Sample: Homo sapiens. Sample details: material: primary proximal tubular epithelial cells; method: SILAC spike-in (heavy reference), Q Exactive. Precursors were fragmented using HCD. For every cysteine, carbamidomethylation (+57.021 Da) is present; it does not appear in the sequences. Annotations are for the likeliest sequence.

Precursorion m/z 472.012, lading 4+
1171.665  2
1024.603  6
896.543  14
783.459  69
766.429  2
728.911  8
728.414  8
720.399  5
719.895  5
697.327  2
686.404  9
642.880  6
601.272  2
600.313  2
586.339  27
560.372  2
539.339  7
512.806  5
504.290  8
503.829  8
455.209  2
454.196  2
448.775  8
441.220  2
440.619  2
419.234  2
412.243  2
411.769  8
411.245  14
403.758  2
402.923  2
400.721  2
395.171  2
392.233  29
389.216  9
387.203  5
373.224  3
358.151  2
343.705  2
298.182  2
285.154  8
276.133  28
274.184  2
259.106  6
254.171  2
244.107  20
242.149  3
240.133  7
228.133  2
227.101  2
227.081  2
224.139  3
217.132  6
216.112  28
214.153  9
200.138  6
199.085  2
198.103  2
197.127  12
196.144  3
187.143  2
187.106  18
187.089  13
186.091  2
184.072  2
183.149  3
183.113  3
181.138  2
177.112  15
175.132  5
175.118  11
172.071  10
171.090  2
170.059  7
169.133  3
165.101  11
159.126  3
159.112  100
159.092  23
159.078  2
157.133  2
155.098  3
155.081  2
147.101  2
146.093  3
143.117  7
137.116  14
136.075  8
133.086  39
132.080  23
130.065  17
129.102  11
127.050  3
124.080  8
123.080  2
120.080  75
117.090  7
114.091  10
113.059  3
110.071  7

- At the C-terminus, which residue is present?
  Arginine, written R.

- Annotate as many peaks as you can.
  175.118 -> y1, 274.184 -> y2, 411.245 -> y3, 539.339 -> y4, 686.404 -> y5, 343.705 -> y5^2, 783.459 -> y6, 392.233 -> y6^2, 896.543 -> y7, 448.775 -> y7^2, 1024.603 -> y8, 512.806 -> y8^2, 1171.665 -> y9, 586.339 -> y9^2, 642.880 -> y10^2, 728.414 -> y12^2, 187.106 -> b2, 601.272 -> b6, 766.429 -> y6-NH3, 504.290 -> y8-NH3^2, 719.895 -> y12-NH3^2, 697.327 -> b7-NH3, 159.112 -> a2, 172.071 -> internal GN, 200.138 -> internal NI-CO, 214.153 -> internal QL-CO, 216.112 -> internal GW-CO, 228.133 -> internal NI, 242.149 -> internal QL, 244.107 -> internal GW, 276.133 -> internal FQ, 285.154 -> internal GNI, 358.151 -> internal WGN, 373.224 -> internal PFK, 389.216 -> internal IFQ, 110.071 -> imm H, 120.080 -> imm F, 159.092 -> imm W, 720.399 -> y12-NH3^2 13C, 728.911 -> y12^2 13C

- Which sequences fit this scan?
  SVGWGNIFQLPFKHVR
Est. probability: 99%

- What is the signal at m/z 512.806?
  m/z 512.806 is due to y8^2, that is, the last 8 residues (QLPFKHVR), charge 2+.

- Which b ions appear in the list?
  b2 and b6.